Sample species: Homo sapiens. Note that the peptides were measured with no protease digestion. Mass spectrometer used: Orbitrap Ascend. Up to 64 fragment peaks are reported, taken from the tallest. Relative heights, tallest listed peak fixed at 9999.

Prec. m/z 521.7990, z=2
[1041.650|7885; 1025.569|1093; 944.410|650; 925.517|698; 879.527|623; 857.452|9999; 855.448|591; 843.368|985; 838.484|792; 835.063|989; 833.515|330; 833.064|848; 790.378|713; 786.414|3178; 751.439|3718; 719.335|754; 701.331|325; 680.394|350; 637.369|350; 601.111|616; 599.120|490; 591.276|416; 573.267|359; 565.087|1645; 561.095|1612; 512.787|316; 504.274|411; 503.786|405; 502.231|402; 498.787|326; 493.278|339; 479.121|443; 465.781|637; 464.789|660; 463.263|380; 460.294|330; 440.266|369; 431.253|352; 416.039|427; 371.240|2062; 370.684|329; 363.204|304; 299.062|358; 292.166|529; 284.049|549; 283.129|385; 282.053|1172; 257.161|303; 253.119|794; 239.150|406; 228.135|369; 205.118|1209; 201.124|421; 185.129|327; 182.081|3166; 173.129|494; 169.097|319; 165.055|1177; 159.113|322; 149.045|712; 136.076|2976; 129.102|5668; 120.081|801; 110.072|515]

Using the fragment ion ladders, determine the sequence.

Precursor (2+) at m/z 521.7990: neutral mass 1041.583 Da.

y series read C-terminus first; origin at water plus a proton (19.018):
y2 205.118: +186.100 = a gap, perhaps S + V
y? 680.394: +475.276 = an unread stretch
y? 879.527: +199.133 = a gap, perhaps A + K
Last y -> MH+ (whole peptide): 163.06 = Y

Start at 1.007 (a proton) and follow the b series from the N-terminus:
b2 292.166: +291.159 = a gap, perhaps K + Y
b3 363.204: +71.038 = A
b? 751.439: +388.235 = an unread stretch
b? 838.484: +87.045 = S
b? 925.517: +87.033 = S
MH+ - H2O - last b ion: 99.06 = V

Joining the ladders at b 292.166 and y 879.527: 128.10 = K

Together the steps give YKA[gap 388.235]SSV, with each open stretch written as its mass.

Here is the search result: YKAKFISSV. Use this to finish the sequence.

- KFI: calculated 388.247, observed 388.235
Peptide mass: 1041.586 Da (calculated).

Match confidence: 0.98
Labelled peaks: 751.439: b6; 136.076: Imm-Y; 205.118: y2; 120.081: Imm-F; 838.484: b7; 925.517: b8; 879.527: y8; 292.166: b2; 463.263: b8++; 440.266: y8++; 680.394: y6; 512.787: precursor-H2O++; 363.204: b3